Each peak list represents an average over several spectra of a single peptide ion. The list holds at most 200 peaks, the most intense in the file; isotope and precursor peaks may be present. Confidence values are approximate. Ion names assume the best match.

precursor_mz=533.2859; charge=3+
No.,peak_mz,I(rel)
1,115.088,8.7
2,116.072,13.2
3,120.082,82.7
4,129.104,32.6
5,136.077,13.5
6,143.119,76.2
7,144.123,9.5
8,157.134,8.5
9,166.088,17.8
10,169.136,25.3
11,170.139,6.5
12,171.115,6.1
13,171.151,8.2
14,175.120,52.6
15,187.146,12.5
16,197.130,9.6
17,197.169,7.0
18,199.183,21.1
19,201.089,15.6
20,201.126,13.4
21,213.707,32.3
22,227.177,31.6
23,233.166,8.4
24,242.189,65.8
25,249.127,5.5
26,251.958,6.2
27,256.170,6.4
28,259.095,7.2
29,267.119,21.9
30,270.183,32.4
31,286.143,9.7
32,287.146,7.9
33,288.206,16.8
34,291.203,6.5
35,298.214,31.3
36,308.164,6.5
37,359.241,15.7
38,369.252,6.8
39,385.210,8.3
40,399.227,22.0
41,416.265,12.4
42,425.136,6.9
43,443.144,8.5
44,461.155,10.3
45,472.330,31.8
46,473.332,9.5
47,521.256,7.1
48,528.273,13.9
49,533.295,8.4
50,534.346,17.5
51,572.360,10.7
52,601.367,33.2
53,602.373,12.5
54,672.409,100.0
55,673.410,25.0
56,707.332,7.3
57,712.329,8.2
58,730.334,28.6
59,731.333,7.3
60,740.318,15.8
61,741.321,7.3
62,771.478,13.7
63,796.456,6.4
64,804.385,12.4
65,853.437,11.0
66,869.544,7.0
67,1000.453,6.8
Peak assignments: y1+ at 175.12, y2+ at 288.21, y3+ at 359.24, y4+ at 472.33, y5+ at 601.37, y6+ at 672.41, y7+ at 771.48, b1+ at 171.12, b2+ at 270.18, b3+ at 399.23, b4+ at 528.27, b6+ at 730.33, b6-H2O+ at 712.33, a1+ at 143.12, a2+ at 242.19, precursor+++ at 533.30, int. PV-CO at 169.14, int. PV at 197.13, int. AE at 201.09, int. EE at 259.10, int. LAL at 298.21, int. AELA at 385.21, int. EESD at 461.16, a1+ isotope at 144.12, int. PV-CO isotope at 170.14, y4+ isotope at 473.33, y5+ isotope at 602.37, y6+ isotope at 673.41, b6+ isotope at 731.33
Rank 1: (+57.02)-LVEESDPVAELALR (99%)
Formula: C69H116N18O25
Theoretical neutral mass: 1596.8359 Da
Explained intensity: 57%
Cleavages seen: 12 of 13
Protein match: Fructokinase (mak, P23917)
Location: 213-226

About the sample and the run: The biological source of the sample is Escherichia coli. Acquired with HCD fragmentation.